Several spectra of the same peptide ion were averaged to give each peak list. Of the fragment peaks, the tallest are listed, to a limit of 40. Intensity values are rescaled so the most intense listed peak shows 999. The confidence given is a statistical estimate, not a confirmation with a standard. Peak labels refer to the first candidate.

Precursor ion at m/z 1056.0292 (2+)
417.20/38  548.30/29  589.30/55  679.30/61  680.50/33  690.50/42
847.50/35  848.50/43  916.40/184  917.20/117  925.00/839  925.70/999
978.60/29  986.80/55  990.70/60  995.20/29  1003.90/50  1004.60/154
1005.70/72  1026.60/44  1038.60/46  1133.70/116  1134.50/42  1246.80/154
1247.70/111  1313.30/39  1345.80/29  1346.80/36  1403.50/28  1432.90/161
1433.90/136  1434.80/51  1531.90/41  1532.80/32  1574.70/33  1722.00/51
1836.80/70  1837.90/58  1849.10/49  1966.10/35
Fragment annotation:
mz,ion
417.20,b4+
589.30,y5+
679.30,b6+
690.50,y6+
847.50,b8-H2O+
916.40,y17-H2O++
925.00,y17++
978.60,b9+
986.80,y9-H2O+
990.70,y18++
1004.60,y9+
1005.70,y9+ isotope
1133.70,y10+
1134.50,y10+ isotope
1246.80,y11+
1247.70,y11+ isotope
1345.80,y12+
1432.90,y13+
1433.90,y13+ isotope
1531.90,y14+
1532.80,y14+ isotope
1722.00,b16+
1836.80,b17+
1837.90,b17+ isotope
1849.10,y17+
Proposed sequence: MMPGYVSVLESNLTAQDKK, probability 0.99
Modified residues: none; Calculated monoisotopic mass: 2110.0439 Da; Organism: Escherichia coli; Order taken from the database: P3-G4, S11-L13, A15-Q16

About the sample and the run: Origin (species): Escherichia coli. How were the ions fragmented? By CID. Fragment masses are of low resolution, good to about 0.5 m/z.